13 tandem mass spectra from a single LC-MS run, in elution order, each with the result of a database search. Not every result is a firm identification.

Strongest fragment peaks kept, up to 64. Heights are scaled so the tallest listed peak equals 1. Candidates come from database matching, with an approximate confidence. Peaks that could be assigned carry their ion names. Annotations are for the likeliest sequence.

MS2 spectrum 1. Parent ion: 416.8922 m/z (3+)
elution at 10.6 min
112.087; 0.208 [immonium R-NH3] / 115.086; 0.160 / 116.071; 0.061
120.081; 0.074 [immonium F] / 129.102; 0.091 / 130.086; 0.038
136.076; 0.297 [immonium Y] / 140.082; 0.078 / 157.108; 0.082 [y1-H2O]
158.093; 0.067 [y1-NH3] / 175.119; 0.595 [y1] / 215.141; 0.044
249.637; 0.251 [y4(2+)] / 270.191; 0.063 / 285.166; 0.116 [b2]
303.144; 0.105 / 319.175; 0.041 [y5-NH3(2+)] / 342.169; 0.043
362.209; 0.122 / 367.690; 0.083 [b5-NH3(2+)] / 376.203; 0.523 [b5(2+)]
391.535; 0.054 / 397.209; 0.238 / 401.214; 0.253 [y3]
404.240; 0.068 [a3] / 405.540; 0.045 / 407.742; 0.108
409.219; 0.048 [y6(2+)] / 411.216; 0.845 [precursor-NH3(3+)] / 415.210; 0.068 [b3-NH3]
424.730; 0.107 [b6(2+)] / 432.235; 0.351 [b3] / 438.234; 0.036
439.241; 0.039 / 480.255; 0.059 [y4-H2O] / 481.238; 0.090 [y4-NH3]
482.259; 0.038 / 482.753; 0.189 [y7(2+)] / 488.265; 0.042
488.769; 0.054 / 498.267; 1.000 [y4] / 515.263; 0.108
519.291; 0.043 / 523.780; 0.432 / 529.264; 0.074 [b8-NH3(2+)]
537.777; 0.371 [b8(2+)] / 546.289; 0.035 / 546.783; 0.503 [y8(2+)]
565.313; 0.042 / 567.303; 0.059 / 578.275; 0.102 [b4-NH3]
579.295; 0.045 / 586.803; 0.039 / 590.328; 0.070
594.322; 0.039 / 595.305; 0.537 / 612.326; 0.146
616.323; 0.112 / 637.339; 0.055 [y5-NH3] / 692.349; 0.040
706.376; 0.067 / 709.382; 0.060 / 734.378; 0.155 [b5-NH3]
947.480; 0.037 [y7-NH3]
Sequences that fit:
#1 RQFYRPPER (near certain)
PTMs: none
Bond coverage: 6 of 8
Protein: Replication-associated recombination protein A (Amuc_1668, B2UM42)
Measured neutral mass: 1247.655 Da

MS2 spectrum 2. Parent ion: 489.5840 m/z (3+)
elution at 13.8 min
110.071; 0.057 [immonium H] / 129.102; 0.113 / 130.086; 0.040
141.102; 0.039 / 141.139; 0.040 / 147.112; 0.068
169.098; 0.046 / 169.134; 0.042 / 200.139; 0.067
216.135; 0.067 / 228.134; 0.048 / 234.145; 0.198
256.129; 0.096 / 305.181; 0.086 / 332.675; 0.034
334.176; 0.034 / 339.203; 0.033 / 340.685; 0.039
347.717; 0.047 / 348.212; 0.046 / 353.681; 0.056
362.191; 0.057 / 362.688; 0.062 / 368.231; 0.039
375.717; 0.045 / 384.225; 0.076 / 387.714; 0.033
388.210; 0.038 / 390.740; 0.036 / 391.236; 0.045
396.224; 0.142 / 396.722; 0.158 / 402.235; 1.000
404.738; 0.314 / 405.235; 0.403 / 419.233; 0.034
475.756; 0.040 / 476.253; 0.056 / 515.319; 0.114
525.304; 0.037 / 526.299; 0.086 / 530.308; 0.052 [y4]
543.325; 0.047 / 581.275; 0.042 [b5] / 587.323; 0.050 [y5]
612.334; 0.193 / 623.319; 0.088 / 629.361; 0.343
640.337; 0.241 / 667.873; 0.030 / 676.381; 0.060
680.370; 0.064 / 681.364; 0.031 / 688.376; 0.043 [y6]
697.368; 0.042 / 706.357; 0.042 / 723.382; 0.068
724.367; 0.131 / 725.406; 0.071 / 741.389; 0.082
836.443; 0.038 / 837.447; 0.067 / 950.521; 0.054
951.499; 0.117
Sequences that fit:
#1 ESHNLPTTGQLNR (likely)
Measured neutral mass: 1465.730 Da

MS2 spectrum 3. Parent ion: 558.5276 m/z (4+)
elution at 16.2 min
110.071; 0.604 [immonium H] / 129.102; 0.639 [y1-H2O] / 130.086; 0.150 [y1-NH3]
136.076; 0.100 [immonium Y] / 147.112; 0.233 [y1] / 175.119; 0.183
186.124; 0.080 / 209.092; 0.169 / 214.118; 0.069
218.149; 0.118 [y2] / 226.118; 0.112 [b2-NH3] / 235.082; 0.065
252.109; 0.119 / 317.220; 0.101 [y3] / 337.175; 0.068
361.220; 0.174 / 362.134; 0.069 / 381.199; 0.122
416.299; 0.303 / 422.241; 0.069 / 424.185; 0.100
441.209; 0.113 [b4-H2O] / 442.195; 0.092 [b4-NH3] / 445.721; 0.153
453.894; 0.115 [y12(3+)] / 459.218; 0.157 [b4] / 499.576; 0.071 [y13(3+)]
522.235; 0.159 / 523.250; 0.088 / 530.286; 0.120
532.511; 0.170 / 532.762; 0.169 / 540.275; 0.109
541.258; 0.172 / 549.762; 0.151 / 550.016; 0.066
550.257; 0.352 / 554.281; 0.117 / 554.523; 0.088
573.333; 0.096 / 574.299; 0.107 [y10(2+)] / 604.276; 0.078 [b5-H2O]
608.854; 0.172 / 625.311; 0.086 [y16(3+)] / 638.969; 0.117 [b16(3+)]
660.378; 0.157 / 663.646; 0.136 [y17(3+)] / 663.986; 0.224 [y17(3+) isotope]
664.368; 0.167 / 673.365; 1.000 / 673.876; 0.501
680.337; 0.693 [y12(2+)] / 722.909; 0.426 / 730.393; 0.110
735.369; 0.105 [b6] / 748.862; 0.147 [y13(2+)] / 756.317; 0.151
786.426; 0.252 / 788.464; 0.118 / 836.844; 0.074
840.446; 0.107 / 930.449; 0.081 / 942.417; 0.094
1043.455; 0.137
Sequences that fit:
#1 NKDTYIHPDNSRFPNDVAK (near certain)
PTMs: none
Bond coverage: 9 of 18
Protein: Sulfatase (Amuc_0451, B2UNH7)
Measured neutral mass: 2230.081 Da

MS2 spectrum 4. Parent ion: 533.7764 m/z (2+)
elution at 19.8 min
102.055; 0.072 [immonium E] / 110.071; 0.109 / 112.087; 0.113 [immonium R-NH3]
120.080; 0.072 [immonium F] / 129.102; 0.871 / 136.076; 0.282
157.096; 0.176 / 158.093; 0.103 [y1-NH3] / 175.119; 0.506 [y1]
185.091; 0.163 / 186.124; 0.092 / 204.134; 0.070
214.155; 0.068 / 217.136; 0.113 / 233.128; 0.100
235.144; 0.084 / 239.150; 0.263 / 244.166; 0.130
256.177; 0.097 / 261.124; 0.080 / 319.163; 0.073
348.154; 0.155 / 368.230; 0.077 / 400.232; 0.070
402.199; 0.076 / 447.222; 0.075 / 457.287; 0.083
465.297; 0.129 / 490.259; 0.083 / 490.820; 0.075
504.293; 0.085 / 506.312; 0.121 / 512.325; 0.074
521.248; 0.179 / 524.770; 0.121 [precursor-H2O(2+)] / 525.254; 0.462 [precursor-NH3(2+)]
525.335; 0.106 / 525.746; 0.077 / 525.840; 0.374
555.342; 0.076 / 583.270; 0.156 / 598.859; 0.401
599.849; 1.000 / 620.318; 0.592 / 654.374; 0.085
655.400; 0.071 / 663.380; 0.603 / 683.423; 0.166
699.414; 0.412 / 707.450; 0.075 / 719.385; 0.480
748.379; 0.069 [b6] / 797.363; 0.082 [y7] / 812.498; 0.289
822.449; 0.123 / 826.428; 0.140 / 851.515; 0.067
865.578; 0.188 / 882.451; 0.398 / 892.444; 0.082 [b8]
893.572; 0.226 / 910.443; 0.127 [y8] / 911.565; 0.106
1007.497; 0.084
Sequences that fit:
#1 RLAEMFSGR (very likely)
PTMs: none
Bond coverage: 4 of 8
Protein: UDP-N-acetylmuramoyl-L-alanyl-D-glutamate--2,6-diaminopimelate ligase (murE, B2UPL3)
Measured neutral mass: 1065.538 Da

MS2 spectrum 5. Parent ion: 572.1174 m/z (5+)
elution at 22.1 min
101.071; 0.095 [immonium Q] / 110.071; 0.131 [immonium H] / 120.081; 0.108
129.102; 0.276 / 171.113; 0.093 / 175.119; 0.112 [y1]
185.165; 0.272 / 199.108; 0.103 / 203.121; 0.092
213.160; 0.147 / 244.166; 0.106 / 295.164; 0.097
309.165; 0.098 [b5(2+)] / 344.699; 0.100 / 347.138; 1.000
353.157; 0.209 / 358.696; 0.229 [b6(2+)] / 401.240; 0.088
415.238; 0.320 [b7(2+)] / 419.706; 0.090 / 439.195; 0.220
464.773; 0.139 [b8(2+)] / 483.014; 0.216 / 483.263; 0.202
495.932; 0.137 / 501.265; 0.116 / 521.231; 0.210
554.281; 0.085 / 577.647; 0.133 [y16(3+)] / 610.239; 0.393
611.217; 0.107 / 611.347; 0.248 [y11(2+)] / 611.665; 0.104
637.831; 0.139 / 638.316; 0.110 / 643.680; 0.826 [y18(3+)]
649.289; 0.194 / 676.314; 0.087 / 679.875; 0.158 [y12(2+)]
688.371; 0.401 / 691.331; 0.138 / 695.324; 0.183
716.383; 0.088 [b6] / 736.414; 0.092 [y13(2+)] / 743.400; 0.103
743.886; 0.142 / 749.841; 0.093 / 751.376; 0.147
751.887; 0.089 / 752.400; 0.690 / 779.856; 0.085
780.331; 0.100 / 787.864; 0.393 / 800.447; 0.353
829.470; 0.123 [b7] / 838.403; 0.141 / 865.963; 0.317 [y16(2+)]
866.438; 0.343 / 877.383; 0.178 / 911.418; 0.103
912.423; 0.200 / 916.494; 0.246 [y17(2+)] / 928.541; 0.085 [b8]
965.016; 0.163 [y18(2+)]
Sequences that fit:
#1 KHDHVVLVPTMGALHAGHRALLEQAR (very likely)
PTMs: none
Bond coverage: 10 of 25
Protein: Pantothenate synthetase (panC, B2UND0)
Measured neutral mass: 2855.551 Da

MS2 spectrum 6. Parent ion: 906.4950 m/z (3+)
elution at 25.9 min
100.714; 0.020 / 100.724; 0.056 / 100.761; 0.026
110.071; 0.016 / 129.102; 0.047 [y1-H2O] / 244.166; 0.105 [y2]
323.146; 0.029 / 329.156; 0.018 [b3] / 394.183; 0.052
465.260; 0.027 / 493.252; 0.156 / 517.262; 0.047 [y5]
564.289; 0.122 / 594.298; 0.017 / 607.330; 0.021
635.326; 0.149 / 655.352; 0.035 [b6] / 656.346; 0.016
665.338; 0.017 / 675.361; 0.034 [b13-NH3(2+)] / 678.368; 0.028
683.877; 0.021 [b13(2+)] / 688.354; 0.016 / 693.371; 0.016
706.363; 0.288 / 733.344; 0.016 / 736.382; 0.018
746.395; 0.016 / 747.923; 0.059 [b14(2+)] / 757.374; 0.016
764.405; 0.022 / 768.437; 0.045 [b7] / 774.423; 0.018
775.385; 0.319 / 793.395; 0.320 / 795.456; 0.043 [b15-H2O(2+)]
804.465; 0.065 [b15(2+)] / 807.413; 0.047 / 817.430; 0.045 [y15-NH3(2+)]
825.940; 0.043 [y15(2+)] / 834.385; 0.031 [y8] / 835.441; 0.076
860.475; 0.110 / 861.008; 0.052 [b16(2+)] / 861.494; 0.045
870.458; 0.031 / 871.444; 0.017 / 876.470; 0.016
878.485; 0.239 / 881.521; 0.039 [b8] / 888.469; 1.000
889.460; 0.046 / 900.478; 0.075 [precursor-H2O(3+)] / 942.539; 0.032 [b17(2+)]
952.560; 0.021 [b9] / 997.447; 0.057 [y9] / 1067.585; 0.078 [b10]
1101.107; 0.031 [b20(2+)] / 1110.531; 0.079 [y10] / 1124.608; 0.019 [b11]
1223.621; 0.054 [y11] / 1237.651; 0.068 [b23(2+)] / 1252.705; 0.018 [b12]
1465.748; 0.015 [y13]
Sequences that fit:
#1 RGDNLVIIADGKNKILYTTDGSEPK (very likely)
PTMs: none
Bond coverage: 15 of 24
Protein: alpha-L-fucosidase (Amuc_0392, B2UNB9)
Measured neutral mass: 2716.463 Da

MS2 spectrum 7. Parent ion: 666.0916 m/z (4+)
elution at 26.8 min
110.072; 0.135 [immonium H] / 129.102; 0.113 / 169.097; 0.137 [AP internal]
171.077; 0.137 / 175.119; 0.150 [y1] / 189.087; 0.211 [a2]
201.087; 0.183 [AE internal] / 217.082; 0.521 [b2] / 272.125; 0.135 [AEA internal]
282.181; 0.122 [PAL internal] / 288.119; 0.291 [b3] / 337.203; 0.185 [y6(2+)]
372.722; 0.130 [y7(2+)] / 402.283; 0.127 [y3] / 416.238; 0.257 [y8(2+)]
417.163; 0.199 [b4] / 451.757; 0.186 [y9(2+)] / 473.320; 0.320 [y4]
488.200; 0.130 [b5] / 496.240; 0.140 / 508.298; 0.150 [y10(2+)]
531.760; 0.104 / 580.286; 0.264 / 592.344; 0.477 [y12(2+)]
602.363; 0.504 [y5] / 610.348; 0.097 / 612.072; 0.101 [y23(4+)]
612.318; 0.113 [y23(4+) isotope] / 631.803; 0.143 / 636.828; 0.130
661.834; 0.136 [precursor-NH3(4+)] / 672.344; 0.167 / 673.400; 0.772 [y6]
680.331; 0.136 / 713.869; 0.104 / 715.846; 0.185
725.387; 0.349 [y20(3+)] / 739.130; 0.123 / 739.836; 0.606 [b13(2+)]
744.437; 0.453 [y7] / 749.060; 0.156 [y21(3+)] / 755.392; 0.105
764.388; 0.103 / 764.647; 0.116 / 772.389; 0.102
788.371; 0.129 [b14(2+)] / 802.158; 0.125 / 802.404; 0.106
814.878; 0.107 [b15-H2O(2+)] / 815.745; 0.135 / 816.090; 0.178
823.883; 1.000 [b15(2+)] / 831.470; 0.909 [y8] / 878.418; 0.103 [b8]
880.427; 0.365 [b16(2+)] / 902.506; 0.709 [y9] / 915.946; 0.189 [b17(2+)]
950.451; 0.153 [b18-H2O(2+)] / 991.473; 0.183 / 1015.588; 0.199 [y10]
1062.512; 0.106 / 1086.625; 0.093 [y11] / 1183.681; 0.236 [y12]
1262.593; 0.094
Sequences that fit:
#1 TDAEAPHRPSTWEPALASAAEAVKR (near certain)
PTMs: none
Bond coverage: 16 of 24
Protein: Ferredoxin (Amuc_1611, B2ULY7)
Measured neutral mass: 2660.337 Da

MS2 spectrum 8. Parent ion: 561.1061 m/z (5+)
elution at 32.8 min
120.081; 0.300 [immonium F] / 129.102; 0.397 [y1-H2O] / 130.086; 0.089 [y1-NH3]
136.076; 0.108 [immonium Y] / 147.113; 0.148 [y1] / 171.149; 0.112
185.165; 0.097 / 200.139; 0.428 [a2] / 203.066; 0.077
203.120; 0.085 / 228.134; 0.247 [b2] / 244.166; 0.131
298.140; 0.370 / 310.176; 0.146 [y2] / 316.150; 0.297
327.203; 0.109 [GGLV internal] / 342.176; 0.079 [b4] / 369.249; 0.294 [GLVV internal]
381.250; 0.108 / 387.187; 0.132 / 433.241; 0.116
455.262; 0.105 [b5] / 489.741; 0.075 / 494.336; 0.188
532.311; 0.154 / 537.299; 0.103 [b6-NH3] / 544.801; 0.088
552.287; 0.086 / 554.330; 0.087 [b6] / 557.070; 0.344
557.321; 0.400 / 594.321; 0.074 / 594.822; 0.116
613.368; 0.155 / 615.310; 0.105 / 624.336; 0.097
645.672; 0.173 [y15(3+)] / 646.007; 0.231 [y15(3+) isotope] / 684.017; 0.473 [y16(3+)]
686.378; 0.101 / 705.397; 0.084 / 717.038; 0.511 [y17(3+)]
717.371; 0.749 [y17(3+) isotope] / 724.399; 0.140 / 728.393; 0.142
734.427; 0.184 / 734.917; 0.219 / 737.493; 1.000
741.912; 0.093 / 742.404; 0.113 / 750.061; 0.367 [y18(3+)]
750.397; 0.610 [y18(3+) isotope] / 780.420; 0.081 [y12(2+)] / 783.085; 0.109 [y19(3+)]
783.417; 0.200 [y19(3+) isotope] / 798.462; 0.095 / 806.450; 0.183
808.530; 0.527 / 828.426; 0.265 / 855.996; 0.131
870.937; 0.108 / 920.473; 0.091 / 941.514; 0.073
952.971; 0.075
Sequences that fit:
#1 NIGGLVVVDFIDMRHRKDQQAVYK (very likely)
PTMs: none
Bond coverage: 10 of 23
Protein: Ribonuclease G (Amuc_0541, B2UP09)
Measured neutral mass: 2800.494 Da

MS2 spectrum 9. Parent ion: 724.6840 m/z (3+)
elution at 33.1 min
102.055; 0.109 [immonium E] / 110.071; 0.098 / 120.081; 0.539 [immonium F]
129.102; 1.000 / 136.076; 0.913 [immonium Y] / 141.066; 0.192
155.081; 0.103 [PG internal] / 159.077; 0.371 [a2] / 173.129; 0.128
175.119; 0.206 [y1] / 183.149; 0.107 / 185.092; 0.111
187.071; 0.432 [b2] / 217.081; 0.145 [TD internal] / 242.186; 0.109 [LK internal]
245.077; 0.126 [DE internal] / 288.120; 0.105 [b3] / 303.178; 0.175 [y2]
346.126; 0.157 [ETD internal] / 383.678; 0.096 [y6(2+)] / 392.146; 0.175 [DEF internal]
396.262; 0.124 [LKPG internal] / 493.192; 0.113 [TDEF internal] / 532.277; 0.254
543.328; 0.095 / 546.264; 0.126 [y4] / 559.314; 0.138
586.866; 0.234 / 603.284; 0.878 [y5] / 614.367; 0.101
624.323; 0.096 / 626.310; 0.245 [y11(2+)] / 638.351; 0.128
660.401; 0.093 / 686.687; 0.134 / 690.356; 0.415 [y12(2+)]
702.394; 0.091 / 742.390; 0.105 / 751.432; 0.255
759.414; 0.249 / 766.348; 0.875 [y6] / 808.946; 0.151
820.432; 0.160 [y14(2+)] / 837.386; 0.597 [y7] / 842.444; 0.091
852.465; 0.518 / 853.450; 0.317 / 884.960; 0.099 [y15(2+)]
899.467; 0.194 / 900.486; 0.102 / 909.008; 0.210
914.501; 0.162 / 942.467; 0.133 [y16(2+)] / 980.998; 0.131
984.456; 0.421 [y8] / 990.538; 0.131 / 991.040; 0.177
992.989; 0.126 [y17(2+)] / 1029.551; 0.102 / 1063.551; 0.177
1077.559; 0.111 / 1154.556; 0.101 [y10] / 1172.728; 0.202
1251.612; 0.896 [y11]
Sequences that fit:
#1 GETDEFLKPGIFAYGNEQR via the M+1 peak (very likely)
PTMs: none
Bond coverage: 14 of 18
Measured neutral mass: 2171.030 Da (M+1 peak)

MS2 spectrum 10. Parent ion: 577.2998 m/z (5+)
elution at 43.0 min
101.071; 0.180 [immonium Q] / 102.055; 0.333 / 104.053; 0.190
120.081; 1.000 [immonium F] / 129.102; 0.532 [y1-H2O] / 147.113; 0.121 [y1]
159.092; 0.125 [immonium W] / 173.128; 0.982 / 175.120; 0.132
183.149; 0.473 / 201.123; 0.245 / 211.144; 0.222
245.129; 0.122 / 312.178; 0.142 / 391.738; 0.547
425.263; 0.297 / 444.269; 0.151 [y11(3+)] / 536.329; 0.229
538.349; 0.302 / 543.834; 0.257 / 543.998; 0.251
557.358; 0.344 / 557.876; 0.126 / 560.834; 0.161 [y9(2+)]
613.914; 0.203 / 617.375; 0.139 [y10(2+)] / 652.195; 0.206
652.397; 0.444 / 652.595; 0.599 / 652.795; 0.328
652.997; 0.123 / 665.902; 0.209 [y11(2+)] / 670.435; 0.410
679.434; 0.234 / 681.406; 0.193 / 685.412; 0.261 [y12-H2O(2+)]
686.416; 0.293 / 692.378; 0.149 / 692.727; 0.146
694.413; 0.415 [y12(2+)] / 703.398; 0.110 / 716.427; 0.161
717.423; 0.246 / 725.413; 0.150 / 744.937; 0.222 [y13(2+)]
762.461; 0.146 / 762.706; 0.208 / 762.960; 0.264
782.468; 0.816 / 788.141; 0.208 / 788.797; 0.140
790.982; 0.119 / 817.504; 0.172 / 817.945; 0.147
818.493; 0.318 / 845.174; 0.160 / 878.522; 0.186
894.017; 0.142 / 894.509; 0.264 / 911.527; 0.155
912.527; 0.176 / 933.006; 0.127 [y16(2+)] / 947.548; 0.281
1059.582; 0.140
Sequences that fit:
#1 SDWQGFSPLNDFTGPLLDNLKRHPK (very likely)
PTMs: none
Bond coverage: 7 of 24
Protein: Phosphate acetyltransferase (Amuc_1428, B2UKX7)
Measured neutral mass: 2881.463 Da
Likely also present: KMALILFEPFIIHR, 3+, precursor 576.68. Ions: y1 = 175.120 | y2 = 312.178 | y3 = 425.263 | y4 = 538.349 | b6 = 670.435 | y6 = 782.468 | b7 = 817.504

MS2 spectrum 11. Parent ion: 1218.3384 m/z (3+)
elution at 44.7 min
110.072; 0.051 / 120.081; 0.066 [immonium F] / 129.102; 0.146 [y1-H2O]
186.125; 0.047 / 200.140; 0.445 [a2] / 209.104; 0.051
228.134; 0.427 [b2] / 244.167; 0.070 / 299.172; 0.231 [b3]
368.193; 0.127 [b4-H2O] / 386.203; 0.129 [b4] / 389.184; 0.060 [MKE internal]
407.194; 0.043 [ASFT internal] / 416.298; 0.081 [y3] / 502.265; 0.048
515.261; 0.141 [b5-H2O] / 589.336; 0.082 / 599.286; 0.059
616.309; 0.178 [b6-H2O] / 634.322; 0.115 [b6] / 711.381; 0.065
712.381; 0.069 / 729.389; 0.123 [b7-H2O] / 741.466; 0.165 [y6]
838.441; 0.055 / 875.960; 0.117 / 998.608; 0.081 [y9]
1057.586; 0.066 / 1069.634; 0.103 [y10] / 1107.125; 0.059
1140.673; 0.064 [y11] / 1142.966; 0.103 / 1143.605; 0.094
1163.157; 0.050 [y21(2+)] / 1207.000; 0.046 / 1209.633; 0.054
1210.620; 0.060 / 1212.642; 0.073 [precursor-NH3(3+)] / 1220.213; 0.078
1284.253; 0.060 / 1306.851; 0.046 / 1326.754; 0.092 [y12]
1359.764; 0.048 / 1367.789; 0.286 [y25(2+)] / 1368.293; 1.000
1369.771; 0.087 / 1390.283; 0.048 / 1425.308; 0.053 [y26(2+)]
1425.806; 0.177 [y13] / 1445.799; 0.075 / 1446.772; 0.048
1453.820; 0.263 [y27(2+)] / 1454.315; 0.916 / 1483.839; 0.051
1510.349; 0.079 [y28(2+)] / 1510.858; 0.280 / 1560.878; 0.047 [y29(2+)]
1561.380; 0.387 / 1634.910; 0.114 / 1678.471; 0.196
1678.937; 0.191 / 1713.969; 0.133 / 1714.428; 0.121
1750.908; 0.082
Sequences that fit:
#1 NIASFTIGDPAQLLVNMKEKGVWAAGTVPVEIRK (very likely)
PTMs: none
Bond coverage: 16 of 33
Protein: Uncharacterized protein (Amuc_1569, B2ULK3)
Measured neutral mass: 3651.993 Da

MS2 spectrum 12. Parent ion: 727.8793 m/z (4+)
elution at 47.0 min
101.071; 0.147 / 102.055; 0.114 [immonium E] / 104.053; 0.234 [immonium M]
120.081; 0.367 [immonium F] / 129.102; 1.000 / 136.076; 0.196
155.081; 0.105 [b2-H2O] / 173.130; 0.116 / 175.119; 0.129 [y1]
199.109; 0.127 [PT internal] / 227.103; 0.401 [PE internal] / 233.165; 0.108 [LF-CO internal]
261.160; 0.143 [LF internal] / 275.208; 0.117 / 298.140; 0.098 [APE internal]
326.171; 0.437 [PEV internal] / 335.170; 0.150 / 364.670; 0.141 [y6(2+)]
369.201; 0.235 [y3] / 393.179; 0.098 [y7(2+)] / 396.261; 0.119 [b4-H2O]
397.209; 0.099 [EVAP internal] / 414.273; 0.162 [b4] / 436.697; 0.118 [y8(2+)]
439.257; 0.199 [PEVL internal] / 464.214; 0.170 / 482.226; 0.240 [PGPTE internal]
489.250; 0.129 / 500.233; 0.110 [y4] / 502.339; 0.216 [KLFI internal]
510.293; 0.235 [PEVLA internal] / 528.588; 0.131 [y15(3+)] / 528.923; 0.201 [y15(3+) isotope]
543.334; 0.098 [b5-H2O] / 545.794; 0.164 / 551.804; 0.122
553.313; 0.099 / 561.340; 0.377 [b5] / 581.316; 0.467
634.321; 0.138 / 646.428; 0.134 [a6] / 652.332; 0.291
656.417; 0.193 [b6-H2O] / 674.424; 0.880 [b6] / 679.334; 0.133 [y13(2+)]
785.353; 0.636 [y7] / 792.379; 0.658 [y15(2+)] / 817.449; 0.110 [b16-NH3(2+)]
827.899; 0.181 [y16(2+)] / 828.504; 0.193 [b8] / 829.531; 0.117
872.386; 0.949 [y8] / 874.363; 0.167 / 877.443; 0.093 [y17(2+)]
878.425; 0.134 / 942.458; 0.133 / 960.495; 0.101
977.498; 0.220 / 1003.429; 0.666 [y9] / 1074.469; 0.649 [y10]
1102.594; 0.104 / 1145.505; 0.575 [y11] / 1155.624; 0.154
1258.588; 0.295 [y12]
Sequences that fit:
#1 ATKLFIPGPTEVAPEVLAAMSGPMMGHR (near certain)
PTMs: none
Bond coverage: 18 of 27
Protein: Alanine--glyoxylate transaminase (Amuc_0703, B2UQ05)
Measured neutral mass: 2907.488 Da

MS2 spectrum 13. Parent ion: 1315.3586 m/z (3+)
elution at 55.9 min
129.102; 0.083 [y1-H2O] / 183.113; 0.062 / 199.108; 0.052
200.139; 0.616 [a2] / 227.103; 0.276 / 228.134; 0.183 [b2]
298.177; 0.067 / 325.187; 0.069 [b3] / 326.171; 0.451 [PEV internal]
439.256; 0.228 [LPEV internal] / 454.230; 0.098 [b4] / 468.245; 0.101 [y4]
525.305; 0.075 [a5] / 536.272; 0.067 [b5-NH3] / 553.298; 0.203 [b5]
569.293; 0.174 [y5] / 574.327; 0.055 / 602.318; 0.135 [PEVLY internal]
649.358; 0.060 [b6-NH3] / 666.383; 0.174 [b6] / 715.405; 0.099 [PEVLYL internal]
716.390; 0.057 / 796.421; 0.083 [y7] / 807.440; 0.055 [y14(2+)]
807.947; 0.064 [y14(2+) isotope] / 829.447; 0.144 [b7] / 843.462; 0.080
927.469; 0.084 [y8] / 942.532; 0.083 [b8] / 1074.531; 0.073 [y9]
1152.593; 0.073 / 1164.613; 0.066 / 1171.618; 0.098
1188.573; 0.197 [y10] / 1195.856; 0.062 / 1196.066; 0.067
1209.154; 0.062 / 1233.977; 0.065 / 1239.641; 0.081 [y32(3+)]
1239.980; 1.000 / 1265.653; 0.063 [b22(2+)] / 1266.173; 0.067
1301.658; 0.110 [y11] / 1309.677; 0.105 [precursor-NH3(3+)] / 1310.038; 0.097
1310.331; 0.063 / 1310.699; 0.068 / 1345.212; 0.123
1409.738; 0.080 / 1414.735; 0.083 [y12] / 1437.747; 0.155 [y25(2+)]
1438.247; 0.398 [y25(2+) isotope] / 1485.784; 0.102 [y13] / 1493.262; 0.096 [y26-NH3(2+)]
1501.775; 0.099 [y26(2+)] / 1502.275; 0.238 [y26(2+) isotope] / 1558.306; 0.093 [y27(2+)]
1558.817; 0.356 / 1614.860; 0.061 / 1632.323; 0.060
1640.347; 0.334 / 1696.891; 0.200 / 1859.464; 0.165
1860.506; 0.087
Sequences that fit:
#1 NLPEVLYLQGEAYLKQNELDKALINFMNITGTYK (near certain)
PTMs: none
Bond coverage: 18 of 33
Protein: Tetratricopeptide TPR_2 repeat protein (Amuc_0544, B2UP12)
Measured neutral mass: 3943.054 Da

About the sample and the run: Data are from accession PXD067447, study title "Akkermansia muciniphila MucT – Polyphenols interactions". The sample was prepared from Akkermansia muciniphila ATCC BAA-835. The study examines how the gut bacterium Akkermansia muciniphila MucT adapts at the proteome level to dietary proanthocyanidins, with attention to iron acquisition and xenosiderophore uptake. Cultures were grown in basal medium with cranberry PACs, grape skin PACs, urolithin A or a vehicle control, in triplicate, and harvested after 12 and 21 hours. Recorded for this sample: strain: MucT (ATCC BAA-835); material: cells; medium: basal medium; treatment: vehicle control; time: 21 h. Enzyme: trypsin. For these measurements the instrument was Orbitrap Exploris 480 and fragmentation was done by HCD.